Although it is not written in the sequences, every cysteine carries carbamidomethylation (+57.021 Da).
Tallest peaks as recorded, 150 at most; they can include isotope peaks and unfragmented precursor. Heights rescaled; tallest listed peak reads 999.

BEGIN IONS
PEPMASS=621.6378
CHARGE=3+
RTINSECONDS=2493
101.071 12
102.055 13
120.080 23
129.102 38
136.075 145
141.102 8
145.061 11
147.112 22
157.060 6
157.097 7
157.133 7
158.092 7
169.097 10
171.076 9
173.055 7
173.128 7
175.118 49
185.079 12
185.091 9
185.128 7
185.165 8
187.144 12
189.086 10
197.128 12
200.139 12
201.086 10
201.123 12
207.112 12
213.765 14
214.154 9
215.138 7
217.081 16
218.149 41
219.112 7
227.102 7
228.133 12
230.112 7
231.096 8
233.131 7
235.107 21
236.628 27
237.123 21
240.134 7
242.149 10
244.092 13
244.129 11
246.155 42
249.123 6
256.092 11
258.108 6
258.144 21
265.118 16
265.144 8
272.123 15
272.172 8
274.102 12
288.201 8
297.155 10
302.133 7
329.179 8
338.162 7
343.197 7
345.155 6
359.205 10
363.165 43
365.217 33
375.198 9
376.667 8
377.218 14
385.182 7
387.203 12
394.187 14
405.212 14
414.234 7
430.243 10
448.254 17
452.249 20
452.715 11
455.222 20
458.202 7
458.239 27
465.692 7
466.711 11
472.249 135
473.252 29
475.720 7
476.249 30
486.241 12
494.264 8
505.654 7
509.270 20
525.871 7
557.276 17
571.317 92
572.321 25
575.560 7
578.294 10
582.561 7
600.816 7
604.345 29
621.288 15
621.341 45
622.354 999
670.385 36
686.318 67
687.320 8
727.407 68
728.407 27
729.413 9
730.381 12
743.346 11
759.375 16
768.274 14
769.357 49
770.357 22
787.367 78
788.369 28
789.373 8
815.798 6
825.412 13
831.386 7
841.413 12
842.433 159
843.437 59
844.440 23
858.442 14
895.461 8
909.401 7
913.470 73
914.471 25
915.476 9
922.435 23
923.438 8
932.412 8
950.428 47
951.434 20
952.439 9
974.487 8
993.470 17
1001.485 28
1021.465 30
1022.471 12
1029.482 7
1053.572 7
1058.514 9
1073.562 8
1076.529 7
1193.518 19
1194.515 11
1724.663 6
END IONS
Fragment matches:
m/z 175.118: y1
m/z 246.155: y2
m/z 375.198: y3
m/z 472.249: y4
m/z 236.628: y4++
m/z 571.317: y5
m/z 670.385: y6
m/z 727.407: y7
m/z 842.433: y8
m/z 913.470: y9
m/z 1076.529: y10
m/z 486.241: b4
m/z 557.276: b5
m/z 686.318: b6
m/z 787.367: b7
m/z 394.187: b7++
m/z 950.428: b8
m/z 475.720: b8++
m/z 1021.465: b9
m/z 1193.518: b11
m/z 158.092: y1-NH3
m/z 455.222: y4-NH3
m/z 825.412: y8-NH3
m/z 895.461: y9-H2O
m/z 1058.514: y10-H2O
m/z 769.357: b7-H2O
m/z 385.182: b7-H2O++
m/z 932.412: b8-H2O
m/z 466.711: b8-H2O++
m/z 759.375: a7
m/z 922.435: a8
m/z 993.470: a9
m/z 129.102: int GV-CO
m/z 145.061: int N[+0.9840]G-CO
m/z 157.097: int GV
m/z 173.055: int N[+0.9840]G
m/z 197.128: int VP
m/z 201.086: int AE
m/z 207.112: int YA-CO
m/z 227.102: int PE
m/z 231.096: int ET
m/z 235.107: int YA
m/z 237.123: int TY-CO
m/z 244.092: int AN[+0.9840]G
m/z 265.118: int TY
m/z 272.123: int N[+0.9840]GV
m/z 302.133: int AET
m/z 101.071: Q immonium
m/z 102.055: E immonium
m/z 136.075: Y immonium
m/z 473.252: y4 iso1
m/z 572.321: y5 iso1
m/z 687.320: b6 iso1
m/z 728.407: y7 iso1
m/z 729.413: y7 iso2
m/z 770.357: b7-H2O iso1
m/z 788.369: b7 iso1
m/z 789.373: b7 iso2
m/z 843.437: y8 iso1
m/z 844.440: y8 iso2
m/z 914.471: y9 iso1
m/z 915.476: y9 iso2
m/z 923.438: a8 iso1
m/z 951.434: b8 iso1
m/z 952.439: b8 iso2
m/z 1022.471: b9 iso1
m/z 1194.515: b11 iso1
Putative peptide: SRNQAETYAN[+0.9840]GVVPEAR
ID confidence: 0.99
Modified residues: deamidation on N10
Calculated monoisotopic mass: 1861.8919 Da
Error: -0.2 ppm
Residues whose order the peaks leave open: S1-Q4

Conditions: Peptides were generated by digestion with trypsin. Recorded on Q Exactive HF.